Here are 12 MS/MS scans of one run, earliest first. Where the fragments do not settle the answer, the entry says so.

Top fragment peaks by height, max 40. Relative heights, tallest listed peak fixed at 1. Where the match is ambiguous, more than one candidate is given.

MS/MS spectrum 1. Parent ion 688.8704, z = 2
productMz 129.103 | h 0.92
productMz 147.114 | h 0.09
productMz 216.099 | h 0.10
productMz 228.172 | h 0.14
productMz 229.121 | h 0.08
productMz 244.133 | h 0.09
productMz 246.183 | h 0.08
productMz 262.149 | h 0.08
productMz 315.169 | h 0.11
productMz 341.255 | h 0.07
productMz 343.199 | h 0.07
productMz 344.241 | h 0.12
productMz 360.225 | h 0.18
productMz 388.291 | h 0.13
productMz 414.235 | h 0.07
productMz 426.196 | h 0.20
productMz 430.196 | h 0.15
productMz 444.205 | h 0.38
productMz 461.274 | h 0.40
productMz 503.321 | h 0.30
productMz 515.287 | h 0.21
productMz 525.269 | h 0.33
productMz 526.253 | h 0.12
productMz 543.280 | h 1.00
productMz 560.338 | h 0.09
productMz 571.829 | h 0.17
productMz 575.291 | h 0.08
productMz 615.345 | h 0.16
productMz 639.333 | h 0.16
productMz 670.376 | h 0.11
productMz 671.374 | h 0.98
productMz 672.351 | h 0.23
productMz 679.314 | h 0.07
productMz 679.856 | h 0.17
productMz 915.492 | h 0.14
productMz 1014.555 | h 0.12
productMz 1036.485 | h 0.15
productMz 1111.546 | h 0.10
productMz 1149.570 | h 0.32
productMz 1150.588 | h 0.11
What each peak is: 1149.57 [y10], 679.86 [p-H2O^2+], 571.83 [b10^2+], 639.33 [y11^2+], 615.35 [b11^2+], 1036.49 [y9], 228.17 [b2], 1014.56 [b9], 575.29 [y10^2+], 341.26 [b3]
Proposed peptides:
1) VKIEKETGEKSE [firm, 99%]
Calculated monoisotopic mass: 1375.7195 Da | Bonds covered: 6 of 11 | Organism: Methanococcus maripaludis | Stretches of unproven order: E4-E9

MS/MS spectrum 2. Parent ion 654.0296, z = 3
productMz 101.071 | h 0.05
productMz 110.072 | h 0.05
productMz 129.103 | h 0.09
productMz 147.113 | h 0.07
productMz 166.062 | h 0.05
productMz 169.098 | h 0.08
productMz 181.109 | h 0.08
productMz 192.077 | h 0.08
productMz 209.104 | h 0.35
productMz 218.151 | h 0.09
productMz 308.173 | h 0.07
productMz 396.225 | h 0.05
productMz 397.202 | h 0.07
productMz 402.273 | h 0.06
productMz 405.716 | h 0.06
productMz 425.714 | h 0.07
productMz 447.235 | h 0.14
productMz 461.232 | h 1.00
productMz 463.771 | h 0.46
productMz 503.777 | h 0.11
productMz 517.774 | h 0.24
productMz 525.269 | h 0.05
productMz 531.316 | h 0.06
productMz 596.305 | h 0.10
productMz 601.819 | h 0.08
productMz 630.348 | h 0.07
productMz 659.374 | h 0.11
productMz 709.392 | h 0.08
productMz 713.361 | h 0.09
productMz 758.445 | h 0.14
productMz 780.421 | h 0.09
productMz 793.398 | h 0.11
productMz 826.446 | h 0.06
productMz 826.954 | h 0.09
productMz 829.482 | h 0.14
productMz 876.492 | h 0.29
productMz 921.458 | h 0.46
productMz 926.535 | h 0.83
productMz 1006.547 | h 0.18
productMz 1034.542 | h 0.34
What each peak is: 461.23 [b8^2+], 926.54 [y9], 921.46 [b8], 463.77 [y9^2+], 209.10 [b2], 1034.54 [b9], 876.49 [y16^2+], 517.77 [b9^2+], 1006.55 [a9], 829.48 [y8], 758.45 [y7], 793.40 [b7], 659.37 [y6], 596.31 [internal PAVQEA], 129.10 [y1-H2O], 218.15 [y2], 826.95 [y15^2+], 601.82 [b11^2+], 169.10 [internal PA], 181.11 [a2], 147.11 [y1], 630.35 [y17^3+], 308.17 [b3], 397.20 [b7^2+], 402.27 [y4], 531.32 [y5], 525.27 [internal PAVQE], 101.07 [immonium Q], 110.07 [immonium H], 396.23 [internal PAVQ]
Proposed peptides:
1) AHVERAEQIPAVQEALAK [firm, 99%]
Calculated monoisotopic mass: 1959.0538 Da | Bonds covered: 13 of 17 | Organism: Nitratidesulfovibrio vulgaris | Stretches of unproven order: E4-E7, A15-L16

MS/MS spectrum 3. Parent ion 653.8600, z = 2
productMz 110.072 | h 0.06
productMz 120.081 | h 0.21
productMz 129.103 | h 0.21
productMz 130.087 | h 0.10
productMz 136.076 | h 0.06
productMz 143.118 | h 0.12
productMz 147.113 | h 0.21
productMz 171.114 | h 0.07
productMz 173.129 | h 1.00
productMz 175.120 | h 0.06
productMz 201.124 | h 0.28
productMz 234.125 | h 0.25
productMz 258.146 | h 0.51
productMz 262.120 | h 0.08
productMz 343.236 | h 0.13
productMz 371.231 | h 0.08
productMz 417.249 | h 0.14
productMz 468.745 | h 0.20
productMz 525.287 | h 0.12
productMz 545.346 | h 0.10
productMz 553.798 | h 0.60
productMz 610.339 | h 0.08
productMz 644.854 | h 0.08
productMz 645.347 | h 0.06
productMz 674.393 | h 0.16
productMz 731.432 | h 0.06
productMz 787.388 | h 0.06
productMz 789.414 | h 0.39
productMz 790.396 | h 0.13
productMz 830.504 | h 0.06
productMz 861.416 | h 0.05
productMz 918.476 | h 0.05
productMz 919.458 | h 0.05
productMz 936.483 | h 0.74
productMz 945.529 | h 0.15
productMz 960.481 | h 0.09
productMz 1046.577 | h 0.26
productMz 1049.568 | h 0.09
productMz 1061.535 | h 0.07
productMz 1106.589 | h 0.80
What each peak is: 173.13 [a2], 1106.59 [y10], 936.48 [y8], 553.80 [y10^2+], 258.15 [b3], 789.41 [y7], 201.12 [b2], 147.11 [y1], 129.10 [y1-H2O], 120.08 [immonium F], 468.75 [y8^2+], 674.39 [y6], 417.25 [y4], 343.24 [a4], 143.12 [internal IG-CO], 525.29 [y9^2+], 545.35 [y5], 130.09 [y1-NH3], 1049.57 [y9], 610.34 [y11^2+], 644.85 [p-H2O^2+], 371.23 [b4], 171.11 [internal IG], 1061.54 [b10], 645.35 [p-NH3^2+], 919.46 [y8-NH3], 918.48 [y8-H2O]
Proposed peptides:
1) SIGLFDEKGNVK [firm, 99%]
Calculated monoisotopic mass: 1305.6929 Da | Bonds covered: 10 of 11 | Organism: Methanococcus maripaludis | Stretches of unproven order: G9-N10

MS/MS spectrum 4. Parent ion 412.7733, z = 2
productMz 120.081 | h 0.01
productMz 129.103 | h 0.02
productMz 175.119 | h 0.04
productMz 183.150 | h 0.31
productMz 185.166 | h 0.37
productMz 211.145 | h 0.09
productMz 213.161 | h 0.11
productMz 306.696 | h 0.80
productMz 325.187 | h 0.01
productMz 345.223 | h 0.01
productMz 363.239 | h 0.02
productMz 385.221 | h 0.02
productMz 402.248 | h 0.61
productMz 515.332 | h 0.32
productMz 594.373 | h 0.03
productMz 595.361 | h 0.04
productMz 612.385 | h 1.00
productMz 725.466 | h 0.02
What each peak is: 612.39 [y6], 306.70 [y6^2+], 402.25 [y4], 185.17 [a2], 515.33 [y5], 183.15 [internal LP-CO], 213.16 [b2], 211.15 [internal LP], 595.36 [y6-NH3], 175.12 [y1], 385.22 [y4-NH3], 363.24 [y7^2+], 725.47 [y7], 345.22 [y3], 325.19 [internal PIGG]
Proposed peptides:
1) VLPIGGLR [firm, 99%]
Calculated monoisotopic mass: 823.5280 Da | Bonds covered: 6 of 7 | Organism: Nitratidesulfovibrio vulgaris | Stretches of unproven order: G6-L7

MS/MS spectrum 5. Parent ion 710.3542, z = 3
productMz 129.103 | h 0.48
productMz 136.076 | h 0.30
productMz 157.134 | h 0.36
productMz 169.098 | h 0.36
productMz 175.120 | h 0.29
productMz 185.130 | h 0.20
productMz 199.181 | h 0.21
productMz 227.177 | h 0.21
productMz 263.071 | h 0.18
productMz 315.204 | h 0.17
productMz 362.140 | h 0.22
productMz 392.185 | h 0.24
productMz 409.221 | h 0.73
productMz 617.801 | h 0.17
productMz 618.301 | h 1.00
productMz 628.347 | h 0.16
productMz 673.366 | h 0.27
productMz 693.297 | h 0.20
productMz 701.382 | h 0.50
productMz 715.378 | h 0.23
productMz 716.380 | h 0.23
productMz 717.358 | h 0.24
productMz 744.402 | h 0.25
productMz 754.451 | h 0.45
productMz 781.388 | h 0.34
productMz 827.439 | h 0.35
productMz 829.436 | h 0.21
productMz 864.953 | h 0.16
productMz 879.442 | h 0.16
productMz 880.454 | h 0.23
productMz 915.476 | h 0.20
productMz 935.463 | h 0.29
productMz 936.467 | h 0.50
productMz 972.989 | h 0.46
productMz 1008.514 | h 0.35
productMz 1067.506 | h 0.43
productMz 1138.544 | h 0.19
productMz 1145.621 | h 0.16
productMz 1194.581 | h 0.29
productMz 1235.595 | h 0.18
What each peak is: 129.10 [y1-H2O], 827.44 [y16^2+], 673.37 [y7], 744.40 [y8], 362.14 [b3], 263.07 [b2]
Proposed peptides:
1) M(ox)DVNPPDKMVELAGNAGQVK [good, 90%]
Calculated monoisotopic mass: 2128.0293 Da | Bonds covered: 5 of 19 | Organism: Methanococcus maripaludis | Stretches of unproven order: M1-D2, P5-L12, G14-K20

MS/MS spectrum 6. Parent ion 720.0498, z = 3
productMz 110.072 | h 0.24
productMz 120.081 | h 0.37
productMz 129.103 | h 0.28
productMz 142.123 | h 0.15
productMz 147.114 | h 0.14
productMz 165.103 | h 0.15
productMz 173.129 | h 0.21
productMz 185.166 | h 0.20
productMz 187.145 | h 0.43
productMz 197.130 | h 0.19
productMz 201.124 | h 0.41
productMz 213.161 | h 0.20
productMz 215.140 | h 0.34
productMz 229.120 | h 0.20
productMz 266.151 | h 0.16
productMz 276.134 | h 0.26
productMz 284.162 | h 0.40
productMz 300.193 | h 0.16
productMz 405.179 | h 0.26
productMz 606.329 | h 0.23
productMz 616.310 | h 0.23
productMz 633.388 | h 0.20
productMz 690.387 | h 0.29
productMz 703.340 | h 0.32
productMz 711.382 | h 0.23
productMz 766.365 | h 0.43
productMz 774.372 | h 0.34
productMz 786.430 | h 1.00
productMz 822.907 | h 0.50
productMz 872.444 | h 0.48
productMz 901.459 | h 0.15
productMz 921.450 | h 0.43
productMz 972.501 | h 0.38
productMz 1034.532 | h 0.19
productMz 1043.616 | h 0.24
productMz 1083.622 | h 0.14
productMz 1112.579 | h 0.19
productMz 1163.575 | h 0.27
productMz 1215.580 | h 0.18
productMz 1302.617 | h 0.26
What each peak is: 786.43 [y6], 822.91 [y14^2+], 872.44 [y15^2+], 187.15 [a2], 766.37 [y13^2+], 201.12 [internal SI], 284.16 [b3-H2O], 972.50 [y17^2+], 215.14 [b2], 129.10 [y1-H2O], 1302.62 [y11], 173.13 [internal SI-CO], 185.17 [internal IV-CO], 213.16 [internal IV], 197.13 [b2-H2O], 1215.58 [y10], 300.19 [internal SIV], 901.46 [y7], 147.11 [y1]
Proposed peptides:
1) LTSIVLTQSGQEDPWAERK [firm, 99%]
Calculated monoisotopic mass: 2157.1066 Da | Bonds covered: 9 of 18 | Organism: Nitratidesulfovibrio vulgaris | Stretches of unproven order: L1-T2, S3-I4, T7-Q8, G10-E12, P14-R18

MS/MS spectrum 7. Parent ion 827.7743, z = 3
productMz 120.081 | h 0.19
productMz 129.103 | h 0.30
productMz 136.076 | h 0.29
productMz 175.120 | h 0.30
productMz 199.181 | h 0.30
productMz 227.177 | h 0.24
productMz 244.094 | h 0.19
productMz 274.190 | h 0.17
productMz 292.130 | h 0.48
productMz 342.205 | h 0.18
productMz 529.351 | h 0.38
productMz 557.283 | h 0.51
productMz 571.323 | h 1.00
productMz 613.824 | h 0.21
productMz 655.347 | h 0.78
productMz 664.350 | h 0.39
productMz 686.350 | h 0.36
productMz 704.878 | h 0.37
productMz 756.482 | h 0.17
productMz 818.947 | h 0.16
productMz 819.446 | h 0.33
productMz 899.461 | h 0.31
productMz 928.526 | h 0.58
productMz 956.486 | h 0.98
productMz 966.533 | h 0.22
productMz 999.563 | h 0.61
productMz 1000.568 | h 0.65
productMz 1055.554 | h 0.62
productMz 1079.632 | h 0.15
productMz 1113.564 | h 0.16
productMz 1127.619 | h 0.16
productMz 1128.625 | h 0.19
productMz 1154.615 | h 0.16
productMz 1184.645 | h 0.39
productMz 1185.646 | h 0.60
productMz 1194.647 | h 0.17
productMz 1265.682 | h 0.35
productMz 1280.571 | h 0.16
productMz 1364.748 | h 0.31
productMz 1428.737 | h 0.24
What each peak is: 571.32 [y5], 956.49 [y9], 655.35 [b11-H2O^2+], 1055.55 [y10], 557.28 [b4], 292.13 [internal YQ], 664.35 [b11^2+], 704.88 [b12-H2O^2+], 686.35 [y6], 899.46 [y8], 175.12 [y1], 136.08 [immonium Y], 613.82 [b10^2+], 274.19 [y2], 1113.56 [b9], 1154.62 [y11]
Proposed peptides:
1) KHYQPQSMLLTVVGNVDPAEVR [firm, 99%]
Calculated monoisotopic mass: 2480.2846 Da | Bonds covered: 11 of 21 | Organism: Nitratidesulfovibrio vulgaris | Stretches of unproven order: K1-Q4, P5-L9, N15-V16, P18-E20
Further peaks fit a co-eluting peptide: LLDQGQAGDNIGALLR (2+), giving 227.18 [b2], 342.21 [b3], 529.35 [y5], 928.53 [y9], 999.56 [y10], 1127.62 [y11], 1184.65 [y12]

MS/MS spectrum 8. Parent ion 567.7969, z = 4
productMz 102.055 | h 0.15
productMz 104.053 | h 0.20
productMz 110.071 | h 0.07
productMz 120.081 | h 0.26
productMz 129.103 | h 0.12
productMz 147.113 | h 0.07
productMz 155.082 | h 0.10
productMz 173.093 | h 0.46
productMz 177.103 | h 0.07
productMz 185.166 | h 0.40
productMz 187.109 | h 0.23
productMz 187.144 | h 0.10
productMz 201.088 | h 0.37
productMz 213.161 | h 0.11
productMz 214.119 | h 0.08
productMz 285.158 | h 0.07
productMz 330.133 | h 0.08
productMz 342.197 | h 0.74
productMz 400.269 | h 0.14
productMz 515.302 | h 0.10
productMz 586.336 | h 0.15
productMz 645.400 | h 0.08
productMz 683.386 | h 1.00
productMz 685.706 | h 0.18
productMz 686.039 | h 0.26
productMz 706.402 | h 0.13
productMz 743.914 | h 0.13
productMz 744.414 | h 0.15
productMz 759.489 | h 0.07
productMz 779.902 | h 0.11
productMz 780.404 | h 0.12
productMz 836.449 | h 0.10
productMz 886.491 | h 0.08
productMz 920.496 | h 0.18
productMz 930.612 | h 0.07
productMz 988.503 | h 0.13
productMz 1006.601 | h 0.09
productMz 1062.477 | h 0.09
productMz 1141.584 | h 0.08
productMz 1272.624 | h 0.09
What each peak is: 683.39 [y6], 342.20 [y6^2+], 173.09 [a2], 201.09 [b2], 104.05 [immonium M], 586.34 [y5], 102.06 [immonium E], 400.27 [y3], 1006.60 [y9], 110.07 [immonium H], 285.16 [y5-NH3^2+]
Proposed peptides:
1) AEMMDLLYHSAPLLPADKPR [good, 90%]
Calculated monoisotopic mass: 2267.1442 Da | Bonds covered: 5 of 19 | Organism: Nitratidesulfovibrio vulgaris | Stretches of unproven order: A1-E2, M3-A11, P12-L14, A16-D17, K18-R20

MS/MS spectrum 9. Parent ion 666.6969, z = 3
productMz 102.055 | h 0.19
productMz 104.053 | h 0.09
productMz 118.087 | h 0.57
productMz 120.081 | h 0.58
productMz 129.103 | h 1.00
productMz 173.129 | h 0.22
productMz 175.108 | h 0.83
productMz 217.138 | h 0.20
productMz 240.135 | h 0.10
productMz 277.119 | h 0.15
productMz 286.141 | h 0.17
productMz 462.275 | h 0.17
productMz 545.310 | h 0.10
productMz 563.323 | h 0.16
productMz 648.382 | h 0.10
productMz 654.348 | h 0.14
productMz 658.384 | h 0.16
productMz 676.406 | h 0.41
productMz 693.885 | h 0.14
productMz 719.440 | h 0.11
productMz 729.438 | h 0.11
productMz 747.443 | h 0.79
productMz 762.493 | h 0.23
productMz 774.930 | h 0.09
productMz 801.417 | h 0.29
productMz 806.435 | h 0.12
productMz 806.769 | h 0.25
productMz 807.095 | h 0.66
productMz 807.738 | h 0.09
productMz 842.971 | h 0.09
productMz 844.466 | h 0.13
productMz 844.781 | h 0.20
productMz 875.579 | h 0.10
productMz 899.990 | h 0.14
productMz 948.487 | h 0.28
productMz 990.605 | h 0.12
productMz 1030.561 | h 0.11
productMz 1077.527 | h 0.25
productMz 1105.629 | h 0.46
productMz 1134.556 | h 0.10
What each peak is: 175.11 [y2], 747.44 [b7], 120.08 [immonium F], 118.09 [y1], 676.41 [b6], 102.06 [immonium E], 462.28 [b4], 286.14 [y3-H2O], 563.32 [b5], 277.12 [internal EF], 654.35 [internal PGEKIE], 729.44 [b7-H2O], 1030.56 [b10], 545.31 [b5-H2O]
Proposed peptides:
1) KAYVTLAPGEKIEFFEGV [good, 90%]
Calculated monoisotopic mass: 1997.0510 Da | Bonds covered: 7 of 17 | Organism: Nitratidesulfovibrio vulgaris | Stretches of unproven order: K1-V4, P8-E10, K11-E16

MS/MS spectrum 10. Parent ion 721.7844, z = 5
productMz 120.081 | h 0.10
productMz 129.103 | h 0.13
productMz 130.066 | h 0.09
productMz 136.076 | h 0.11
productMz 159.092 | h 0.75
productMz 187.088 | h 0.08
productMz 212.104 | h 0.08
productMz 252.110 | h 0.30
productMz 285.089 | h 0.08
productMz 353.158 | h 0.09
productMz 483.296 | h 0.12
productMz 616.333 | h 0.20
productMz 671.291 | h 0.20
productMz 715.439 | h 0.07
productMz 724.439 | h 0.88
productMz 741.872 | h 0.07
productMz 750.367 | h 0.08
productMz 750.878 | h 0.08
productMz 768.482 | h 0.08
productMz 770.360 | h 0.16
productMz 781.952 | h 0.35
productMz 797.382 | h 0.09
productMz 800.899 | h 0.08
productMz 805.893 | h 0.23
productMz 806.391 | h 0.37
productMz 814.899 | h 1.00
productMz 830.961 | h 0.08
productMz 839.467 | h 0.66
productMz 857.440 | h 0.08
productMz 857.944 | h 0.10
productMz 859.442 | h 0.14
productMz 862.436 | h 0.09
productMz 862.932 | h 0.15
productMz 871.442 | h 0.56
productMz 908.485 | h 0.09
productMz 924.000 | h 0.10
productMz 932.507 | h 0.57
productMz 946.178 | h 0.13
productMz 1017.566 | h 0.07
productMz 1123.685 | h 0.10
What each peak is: 814.90 [b14^2+], 724.44 [y12^2+], 159.09 [immonium W], 839.47 [y14^2+], 932.51 [y15^2+], 871.44 [b15^2+], 806.39 [b14-NH3^2+], 781.95 [y13^2+], 252.11 [b2], 805.89 [b14-H2O^2+], 671.29 [b6], 770.36 [b7], 862.93 [b15-NH3^2+], 129.10 [y1-H2O], 483.30 [y12^3+], 924.00 [y15-NH3^2+], 1123.69 [y9], 120.08 [immonium F], 862.44 [b15-H2O^2+], 353.16 [b3], 212.10 [internal PN], 768.48 [y6], 715.44 [y12-H2O^2+]
Proposed peptides:
1) NHTFGNVLERPFSEIWDDPNIELLHKLKDK [good, 90%]
Calculated monoisotopic mass: 3603.8474 Da | Bonds covered: 11 of 29 | Organism: Nitratidesulfovibrio vulgaris | Stretches of unproven order: N1-H2, F4-N6, L8-E14, P19-I21, E22-L24, H25-K30

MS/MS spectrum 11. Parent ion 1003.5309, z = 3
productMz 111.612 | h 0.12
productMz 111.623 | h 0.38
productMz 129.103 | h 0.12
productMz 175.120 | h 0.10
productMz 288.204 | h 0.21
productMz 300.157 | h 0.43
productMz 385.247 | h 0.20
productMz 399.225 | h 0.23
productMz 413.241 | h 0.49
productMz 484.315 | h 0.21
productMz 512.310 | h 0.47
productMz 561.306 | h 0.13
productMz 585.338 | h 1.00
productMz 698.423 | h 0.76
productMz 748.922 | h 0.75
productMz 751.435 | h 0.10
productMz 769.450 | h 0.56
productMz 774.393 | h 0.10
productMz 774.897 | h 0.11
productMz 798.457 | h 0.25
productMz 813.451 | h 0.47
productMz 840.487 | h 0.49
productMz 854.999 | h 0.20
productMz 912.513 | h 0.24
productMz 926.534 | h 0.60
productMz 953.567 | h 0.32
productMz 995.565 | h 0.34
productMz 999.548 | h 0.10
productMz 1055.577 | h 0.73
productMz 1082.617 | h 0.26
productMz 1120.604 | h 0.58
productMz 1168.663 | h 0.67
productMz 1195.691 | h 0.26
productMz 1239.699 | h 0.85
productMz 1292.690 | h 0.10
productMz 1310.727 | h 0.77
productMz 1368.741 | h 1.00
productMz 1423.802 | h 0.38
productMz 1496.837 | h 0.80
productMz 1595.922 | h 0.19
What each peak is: 1120.60 [y10], 561.31 [y5], 129.10 [a2], 774.90 [b15^2+ isotope], 774.39 [b15^2+], 175.12 [y1]
Proposed peptides:
1) VGVTAADVLRYESGEVEIPVSYLTDVAR [tentative, 60%]
2) another sequence or form [tentative, 40%]

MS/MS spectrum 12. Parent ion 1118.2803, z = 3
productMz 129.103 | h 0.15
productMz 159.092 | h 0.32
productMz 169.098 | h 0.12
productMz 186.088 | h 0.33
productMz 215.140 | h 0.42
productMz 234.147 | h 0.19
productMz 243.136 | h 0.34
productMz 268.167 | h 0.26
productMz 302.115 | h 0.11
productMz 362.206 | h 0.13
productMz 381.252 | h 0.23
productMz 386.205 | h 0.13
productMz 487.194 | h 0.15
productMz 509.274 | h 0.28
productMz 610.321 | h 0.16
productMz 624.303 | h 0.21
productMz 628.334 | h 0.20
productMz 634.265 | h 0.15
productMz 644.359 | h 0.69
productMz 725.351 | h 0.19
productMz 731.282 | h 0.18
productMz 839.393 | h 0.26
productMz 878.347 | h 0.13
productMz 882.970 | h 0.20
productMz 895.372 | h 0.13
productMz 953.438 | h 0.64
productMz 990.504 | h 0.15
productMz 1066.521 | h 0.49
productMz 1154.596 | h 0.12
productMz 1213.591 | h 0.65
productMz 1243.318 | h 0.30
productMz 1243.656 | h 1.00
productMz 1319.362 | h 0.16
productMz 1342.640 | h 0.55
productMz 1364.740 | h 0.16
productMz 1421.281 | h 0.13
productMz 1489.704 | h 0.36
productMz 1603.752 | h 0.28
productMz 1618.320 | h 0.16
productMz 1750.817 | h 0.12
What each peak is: 1364.74 [y24^2+], 129.10 [y1-H2O], 386.21 [y3-H2O], 1421.28 [y25^2+]
Proposed peptides:
1) VVQNAIDDMVFAVEEGKEIPLPKIVITEQK [tentative, 60%]
2) another sequence or form [tentative, 40%]
Further peaks fit a co-eluting peptide: GQWDFNFEFLNNTDFQSK (2+), giving 186.09 [b2], 234.15 [y2], 362.21 [y3], 487.19 [b4], 509.27 [y4], 624.30 [y5], 634.27 [b5], 725.35 [y6], 839.39 [y7], 895.37 [b7], 953.44 [y8], 1066.52 [y9], 1213.59 [y10], 1489.70 [y12], 1750.82 [y14]

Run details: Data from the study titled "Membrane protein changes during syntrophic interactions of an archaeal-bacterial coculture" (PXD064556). The study covers Nitratidesulfovibrio vulgaris str. Hildenborough and Methanococcus maripaludis S2. Experimental condition: material: whole cells; medium: CCMA medium, anaerobic, 37 °C; time: stationary phase. Digestion enzyme: trypsin. Spectra from Orbitrap Exploris 480, fragmentation method HCD.